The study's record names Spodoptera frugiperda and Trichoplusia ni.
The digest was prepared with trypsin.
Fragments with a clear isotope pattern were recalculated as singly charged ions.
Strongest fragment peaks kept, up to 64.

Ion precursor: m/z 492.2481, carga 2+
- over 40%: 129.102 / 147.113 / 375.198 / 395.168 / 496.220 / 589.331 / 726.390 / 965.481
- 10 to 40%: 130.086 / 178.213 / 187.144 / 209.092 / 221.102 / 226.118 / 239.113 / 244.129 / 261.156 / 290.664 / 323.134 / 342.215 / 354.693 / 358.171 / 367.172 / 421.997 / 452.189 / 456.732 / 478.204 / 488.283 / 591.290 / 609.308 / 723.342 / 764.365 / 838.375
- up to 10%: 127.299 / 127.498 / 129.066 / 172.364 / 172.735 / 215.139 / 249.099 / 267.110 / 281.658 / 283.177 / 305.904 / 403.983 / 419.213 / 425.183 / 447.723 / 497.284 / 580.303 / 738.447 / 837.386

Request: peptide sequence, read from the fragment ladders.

The precursor appears at m/z 492.2481 with charge 2+; its neutral mass is 982.482 Da.

y series, C-terminal end first, starting from the mass of water plus a proton (19.018):
y1 147.113: +128.095 = K
y2 261.156: +114.043 = N
y3 375.198: +114.042 = N
y4 488.283: +113.085 = L/I
y5 589.331: +101.048 = T
y6 726.390: +137.059 = H
Last y ion to whole peptide (MH+): 257.10 = a gap, perhaps A + W, or C(+57.02) + P, or E + Q

b ladder from the N-terminus, baseline proton = 1.007:
b(n) 129.066: +128.059 = a gap, perhaps Q, or A + G
b(n) 395.168: +266.102 = a gap, perhaps E + H
b(n) 496.220: +101.052 = T
b(n) 723.342: +227.122 = a gap, perhaps A + R, or L/I + N, or Q + V
b(n) 837.386: +114.044 = N
Taking water and the last b ion from MH+ leaves 128.09 = K

The complement of y 726.390 lies 129.04 from b 129.066: E

Putting the steps together: [gap 128.059]EHTLNNK. This is not a full sequence. L stands for leucine or isoleucine, which have the same mass.

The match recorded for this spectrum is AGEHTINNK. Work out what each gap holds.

AG weighs 128.059, for the gap of 128.059.
Peptide mass: 982.483 Da (calculated).

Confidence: 0.99
Peak labels:
m/z 129.102: y1-H2O
m/z 726.390: y6
m/z 589.331: y5
m/z 496.220: b5
m/z 375.198: y3
m/z 147.113: y1
m/z 395.168: b4
m/z 367.172: a4
m/z 591.290: b6-H2O
m/z 261.156: y2
m/z 456.732: y8²⁺
m/z 723.342: b7
m/z 130.086: y1-NH3
m/z 488.283: y4
m/z 354.693: y6-H2O²⁺
m/z 478.204: b5-H2O
m/z 239.113: internal HT
m/z 221.102: internal HT-H2O
m/z 244.129: y2-NH3
m/z 187.144: internal TI-CO
m/z 358.171: y3-NH3
m/z 267.110: internal EH
m/z 447.723: y8-H2O²⁺
m/z 837.386: b8
m/z 249.099: internal EH-H2O
m/z 419.213: y7-H2O²⁺
m/z 215.139: internal TI
m/z 129.066: b2